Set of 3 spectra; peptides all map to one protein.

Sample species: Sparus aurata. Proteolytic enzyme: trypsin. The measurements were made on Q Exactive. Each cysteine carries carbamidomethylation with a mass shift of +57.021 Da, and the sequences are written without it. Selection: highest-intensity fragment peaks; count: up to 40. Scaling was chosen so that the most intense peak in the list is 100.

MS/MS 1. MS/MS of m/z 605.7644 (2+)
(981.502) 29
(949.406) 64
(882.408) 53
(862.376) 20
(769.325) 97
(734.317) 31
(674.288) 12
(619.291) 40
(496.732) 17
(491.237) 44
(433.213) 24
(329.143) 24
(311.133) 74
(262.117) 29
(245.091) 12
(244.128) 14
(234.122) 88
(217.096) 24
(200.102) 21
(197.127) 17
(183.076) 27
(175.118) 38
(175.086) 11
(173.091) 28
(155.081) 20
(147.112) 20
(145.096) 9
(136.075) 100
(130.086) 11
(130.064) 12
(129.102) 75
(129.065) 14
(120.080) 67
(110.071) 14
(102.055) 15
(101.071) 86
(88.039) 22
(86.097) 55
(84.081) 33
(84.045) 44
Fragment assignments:
- 175.118: y1 +R
- 433.213: y4 +SNG
- 619.291: y5 +W
- 734.317: y6 +D
- 862.376: y7 +Q
- 949.406: y8 +S
- 262.117: b2 +NF
- 245.091: b2-17
- 234.122: a2
- 84.045: Imm-Q-17
- 88.039: Imm-D
- 101.071: Imm-Q
- 120.080: Imm-F
Potential peptides:
1. NFSQDWSNGR: 0.99
Another precursor seems to contribute: EAQLYDMNAR [z=2] - b3 329.143, y4 491.237, y6 769.325, y7 882.408

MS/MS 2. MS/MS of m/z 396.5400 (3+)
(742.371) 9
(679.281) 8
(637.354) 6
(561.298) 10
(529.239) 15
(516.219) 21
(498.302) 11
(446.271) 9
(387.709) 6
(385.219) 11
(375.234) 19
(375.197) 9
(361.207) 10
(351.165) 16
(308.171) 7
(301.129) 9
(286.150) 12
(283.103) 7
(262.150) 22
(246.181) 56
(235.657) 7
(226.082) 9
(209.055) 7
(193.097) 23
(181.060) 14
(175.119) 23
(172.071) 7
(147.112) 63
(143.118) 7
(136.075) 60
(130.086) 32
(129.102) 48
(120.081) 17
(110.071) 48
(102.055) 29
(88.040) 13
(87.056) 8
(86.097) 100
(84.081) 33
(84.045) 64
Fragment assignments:
- 147.112: y1 +K
- 246.181: y2 +V
- 361.207: y3 +D
- 637.354: y5 +YI
- 387.709: y6^2 +H
- 129.102: y1-18
- 130.086: y1-17
- 226.082: b2-18
- 283.103: b3-18
- 102.055: a1
- 172.071: int NG
- 301.129: int HY
- 308.171: int GIH
- 529.239: int HYID
- 84.045: Imm-E-18
- 84.081: Imm-K-17
- 86.097: Imm-L/I
- 87.056: Imm-N
- 88.040: Imm-D
- 110.071: Imm-H
- 136.075: Imm-Y
Potential peptides:
1. ENGIHYIDVK: 0.99
Another precursor seems to contribute: VRELEDALSR [z=3] - y1 175.119, y2 262.150, y3 375.234, b3 385.219, y4 446.271, b4 498.302, y5 561.298, b6 742.371

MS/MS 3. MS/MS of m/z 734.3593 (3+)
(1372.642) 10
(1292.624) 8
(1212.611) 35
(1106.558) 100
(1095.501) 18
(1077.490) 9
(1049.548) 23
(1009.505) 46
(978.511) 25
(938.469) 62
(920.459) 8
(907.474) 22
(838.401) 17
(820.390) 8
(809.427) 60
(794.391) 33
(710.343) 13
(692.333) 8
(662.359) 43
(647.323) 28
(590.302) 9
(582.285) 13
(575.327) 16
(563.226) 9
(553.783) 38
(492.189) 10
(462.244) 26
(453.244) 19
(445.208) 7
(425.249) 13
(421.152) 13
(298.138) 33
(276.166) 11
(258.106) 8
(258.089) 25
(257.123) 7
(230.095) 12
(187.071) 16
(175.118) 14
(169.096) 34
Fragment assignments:
- 175.118: y1 +R
- 276.166: y2 +T
- 462.244: y3 +W
- 575.327: y4 +I
- 662.359: y5 +S
- 809.427: y6 +F
- 938.469: y7 +E
- 1009.505: y8 +A
- 1106.558: y9 +P
- 553.783: y9^2
- 1292.624: y11 +GE
- 453.244: b6
- 582.285: b7 +E
- 710.343: b9 +GA
- 838.401: b10 +Q
- 1095.501: b13 +AGE
- 920.459: y7-18
- 692.333: b9-18
- 820.390: b10-18
- 1077.490: b13-18
- 425.249: a6
- 169.096: int PA
- 187.071: int EG
- 257.123: int GAQ
- 258.106: int EGA
- 298.138: int EPA
- 445.208: int PAEF
Potential peptides:
1. AGGPGLEGAQAGEPAEFSIWTR: 0.99

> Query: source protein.
Filamin B (FLNB, A0A671XTP3).